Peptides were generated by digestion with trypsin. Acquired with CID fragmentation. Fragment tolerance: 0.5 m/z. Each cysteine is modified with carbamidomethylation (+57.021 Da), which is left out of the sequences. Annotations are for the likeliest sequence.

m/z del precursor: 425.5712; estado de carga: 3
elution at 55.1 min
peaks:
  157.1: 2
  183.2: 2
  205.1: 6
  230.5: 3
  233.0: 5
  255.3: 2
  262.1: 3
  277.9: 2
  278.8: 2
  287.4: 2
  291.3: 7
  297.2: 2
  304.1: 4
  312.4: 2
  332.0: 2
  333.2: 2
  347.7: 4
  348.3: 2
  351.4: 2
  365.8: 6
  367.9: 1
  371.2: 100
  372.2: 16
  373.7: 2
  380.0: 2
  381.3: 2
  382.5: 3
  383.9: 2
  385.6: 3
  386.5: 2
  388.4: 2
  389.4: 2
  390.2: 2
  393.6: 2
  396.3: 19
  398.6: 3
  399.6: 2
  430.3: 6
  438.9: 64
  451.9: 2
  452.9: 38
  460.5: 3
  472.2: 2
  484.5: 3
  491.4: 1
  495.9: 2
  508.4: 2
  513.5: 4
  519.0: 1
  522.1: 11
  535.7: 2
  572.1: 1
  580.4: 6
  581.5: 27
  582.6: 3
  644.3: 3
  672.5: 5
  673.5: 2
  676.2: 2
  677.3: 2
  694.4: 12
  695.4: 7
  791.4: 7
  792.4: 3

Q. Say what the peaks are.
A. 157.1 y1-H2O | 205.1 a2 | 233.0 b2 | 304.1 b3 | 371.2 y3 | 372.2 y3 13C | 396.3 b7^2 | 452.9 b8^2 | 484.5 y4 | 522.1 y9^2 | 580.4 b5 | 581.5 y5 | 582.6 y5 13C | 694.4 b6 | 791.4 b7 | 792.4 b7 13C

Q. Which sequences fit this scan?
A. TMALYNPIPVR
Confidence in the match: almost certain